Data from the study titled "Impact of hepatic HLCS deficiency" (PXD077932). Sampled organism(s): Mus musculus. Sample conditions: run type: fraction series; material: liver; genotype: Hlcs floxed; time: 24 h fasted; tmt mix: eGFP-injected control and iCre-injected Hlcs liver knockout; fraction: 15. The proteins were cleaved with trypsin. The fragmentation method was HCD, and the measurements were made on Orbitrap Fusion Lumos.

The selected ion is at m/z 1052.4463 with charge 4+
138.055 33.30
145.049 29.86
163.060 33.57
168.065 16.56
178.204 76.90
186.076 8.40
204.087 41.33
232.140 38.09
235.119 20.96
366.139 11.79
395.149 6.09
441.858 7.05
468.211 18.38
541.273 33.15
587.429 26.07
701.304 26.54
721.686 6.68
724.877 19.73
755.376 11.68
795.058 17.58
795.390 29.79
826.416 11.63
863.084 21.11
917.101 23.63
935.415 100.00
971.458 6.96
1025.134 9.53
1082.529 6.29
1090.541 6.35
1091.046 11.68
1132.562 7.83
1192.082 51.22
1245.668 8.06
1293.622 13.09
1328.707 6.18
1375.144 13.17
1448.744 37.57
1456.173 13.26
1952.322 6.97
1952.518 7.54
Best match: (tmt)-K(tmt)PC(cam)N(HexNAc2Hex10)ATDPHC(cam)PPDGR [high]
Mods: a TMT 6/10/11-plex tag on the N-terminus, a TMT 6/10/11-plex tag on K1, carbamidomethylation on C3, an N-glycan of composition HexNAc2Hex10 on N4 and carbamidomethylation on C10
Calculated mass: 4205.7538 Da
Mass error: +0.5 ppm
Matched intensity: 59%
Organism: Mus musculus
Measured neutral mass: 4205.756 Da
Order not shown by the fragments: P2-D7, P8-H9, P11-D13, G14-R15
Fragment matches:
HexNAc fragment: 138.055
HexNAc-2H2O: 168.065
HexNAc-H2O: 186.076
HexNAc: 204.087
y2: 232.140
int(PH): 235.119
HexHexNAc: 366.139
int(PHC(cam)): 395.149
y8^2+: 468.211
y5: 541.273
b1: 587.429
y6: 701.304
Y1^3+: 795.058
Y1^3+ iso1: 795.390
y8: 935.415
Y0^2+: 1090.541
Y0^2+ iso1: 1091.046
Y1^2+: 1192.082
b7: 1245.668
Y2^2+: 1293.622